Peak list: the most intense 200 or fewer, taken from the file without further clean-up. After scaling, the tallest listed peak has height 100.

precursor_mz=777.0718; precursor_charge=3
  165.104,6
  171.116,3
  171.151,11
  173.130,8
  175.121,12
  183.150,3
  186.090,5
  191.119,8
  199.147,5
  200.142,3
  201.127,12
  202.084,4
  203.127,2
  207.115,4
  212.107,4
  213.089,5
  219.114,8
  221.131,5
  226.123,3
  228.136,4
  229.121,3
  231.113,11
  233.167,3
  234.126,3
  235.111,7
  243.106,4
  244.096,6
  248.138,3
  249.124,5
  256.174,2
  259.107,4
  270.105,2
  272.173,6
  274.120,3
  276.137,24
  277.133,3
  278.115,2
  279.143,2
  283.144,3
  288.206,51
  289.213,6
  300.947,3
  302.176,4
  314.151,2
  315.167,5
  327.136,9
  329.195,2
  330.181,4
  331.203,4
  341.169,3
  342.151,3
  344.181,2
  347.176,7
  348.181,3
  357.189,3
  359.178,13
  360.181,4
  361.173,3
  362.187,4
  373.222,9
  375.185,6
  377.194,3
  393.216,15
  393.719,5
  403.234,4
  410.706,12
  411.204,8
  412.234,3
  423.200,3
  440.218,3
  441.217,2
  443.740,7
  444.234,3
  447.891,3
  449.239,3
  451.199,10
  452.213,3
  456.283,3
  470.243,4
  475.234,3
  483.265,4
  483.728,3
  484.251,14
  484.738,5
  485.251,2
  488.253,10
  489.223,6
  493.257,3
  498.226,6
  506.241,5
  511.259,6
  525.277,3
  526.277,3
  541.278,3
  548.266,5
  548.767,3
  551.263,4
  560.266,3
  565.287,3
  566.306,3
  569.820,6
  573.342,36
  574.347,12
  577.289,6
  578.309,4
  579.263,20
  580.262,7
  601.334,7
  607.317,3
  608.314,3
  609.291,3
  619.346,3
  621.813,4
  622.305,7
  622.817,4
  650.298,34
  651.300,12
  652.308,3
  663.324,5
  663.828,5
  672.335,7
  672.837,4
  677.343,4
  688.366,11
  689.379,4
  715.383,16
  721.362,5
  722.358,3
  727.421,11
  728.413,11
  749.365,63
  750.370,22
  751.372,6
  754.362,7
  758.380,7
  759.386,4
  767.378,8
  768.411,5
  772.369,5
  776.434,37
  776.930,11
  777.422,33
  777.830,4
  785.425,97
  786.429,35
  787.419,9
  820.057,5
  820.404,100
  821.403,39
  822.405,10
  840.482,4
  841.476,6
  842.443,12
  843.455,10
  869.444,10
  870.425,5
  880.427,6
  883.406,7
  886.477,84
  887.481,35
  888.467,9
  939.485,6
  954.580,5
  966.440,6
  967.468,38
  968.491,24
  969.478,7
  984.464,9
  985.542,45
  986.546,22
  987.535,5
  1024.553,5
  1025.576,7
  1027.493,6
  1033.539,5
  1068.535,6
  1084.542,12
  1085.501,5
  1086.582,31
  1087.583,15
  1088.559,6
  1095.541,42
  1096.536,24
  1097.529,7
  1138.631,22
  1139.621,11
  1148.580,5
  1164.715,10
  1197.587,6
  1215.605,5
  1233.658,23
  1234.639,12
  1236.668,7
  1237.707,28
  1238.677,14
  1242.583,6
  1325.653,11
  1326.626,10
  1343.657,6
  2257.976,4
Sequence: [+43.0058]-AEAHQAVAFQFTVTPDGIDLR, probability 0.70
Precursor neutral mass: 2328.194 Da
Fragment assignments:
* 785.425 = y7+
* 886.477 = y8+
* 288.206 = y2+
* 985.542 = y9+
* 573.342 = y5+
* 786.429 = y7+ M+1
* 887.481 = y8+ M+1
* 1086.582 = y10+
* 1233.658 = y11+
* 986.546 = y9+ M+1
* 393.216 = y7++
* 1087.583 = y10+ M+1
* 175.121 = y1+
* 574.347 = y5+ M+1
* 688.366 = y6+
* 1326.626 = b12-H2O+
* 869.444 = y8-NH3+
* 443.740 = y8++
* 622.305 = b11++
* 347.176 = internal AFQ
* 498.226 = internal PDGID
* 244.096 = b2+
* 870.425 = b16-NH3++
* 393.719 = y7++ M+1
* 484.738 = b9++
* 302.176 = internal TVT
* 403.234 = y3+
* 348.181 = internal AFQ M+1

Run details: Sample source (organism): Homo sapiens. For digestion, trypsin was used. The mass spectrometer used was Q Exactive, with HCD as the fragmentation method.